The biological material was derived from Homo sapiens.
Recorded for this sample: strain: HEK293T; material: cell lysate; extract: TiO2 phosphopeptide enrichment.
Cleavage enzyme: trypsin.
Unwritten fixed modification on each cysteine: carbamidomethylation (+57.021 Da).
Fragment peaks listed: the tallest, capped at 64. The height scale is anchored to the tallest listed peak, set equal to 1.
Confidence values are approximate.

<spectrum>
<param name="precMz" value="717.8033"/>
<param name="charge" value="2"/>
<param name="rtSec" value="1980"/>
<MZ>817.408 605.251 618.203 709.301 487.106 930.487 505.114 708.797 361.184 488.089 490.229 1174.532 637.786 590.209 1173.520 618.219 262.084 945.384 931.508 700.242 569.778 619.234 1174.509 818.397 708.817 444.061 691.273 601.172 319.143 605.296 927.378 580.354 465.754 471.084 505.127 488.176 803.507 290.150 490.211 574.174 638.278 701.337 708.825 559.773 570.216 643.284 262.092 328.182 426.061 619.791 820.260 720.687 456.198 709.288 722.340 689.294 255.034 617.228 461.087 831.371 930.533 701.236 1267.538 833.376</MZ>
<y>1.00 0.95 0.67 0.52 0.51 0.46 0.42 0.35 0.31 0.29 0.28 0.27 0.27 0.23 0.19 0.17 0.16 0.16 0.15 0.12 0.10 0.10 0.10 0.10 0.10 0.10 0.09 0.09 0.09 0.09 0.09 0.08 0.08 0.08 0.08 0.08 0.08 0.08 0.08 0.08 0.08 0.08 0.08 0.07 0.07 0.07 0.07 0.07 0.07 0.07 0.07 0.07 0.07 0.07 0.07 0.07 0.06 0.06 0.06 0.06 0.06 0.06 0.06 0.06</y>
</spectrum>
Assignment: CTY[Phospho]LVLDEADR
Assignment confidence: firm
Next best: nothing close
PTMs: phosphorylation on Y3; Mass error: +1.6 ppm; Explained intensity: 60%; Observed mass: 1433.592 Da; Order taken from the database: V5-L6, D10-R11
Explained peaks: 290.150 is y(2), 361.184 is y(3), 490.229 is y(4), 605.251 is y(5), 817.408 is y(7), 930.487 is y(8), 465.754 is y(8)++, 1173.520 is y(9), 637.786 is y(10)++, 262.084 is b(2), 505.114 is b(3), 618.203 is b(4), 945.384 is b(7), 487.106 is b(3)-H2O, 927.378 is b(7)-H2O, 590.209 is a(4), 708.797 is precursor-H2O++, 709.288 is precursor-NH3++, 1174.532 is y(9) 13C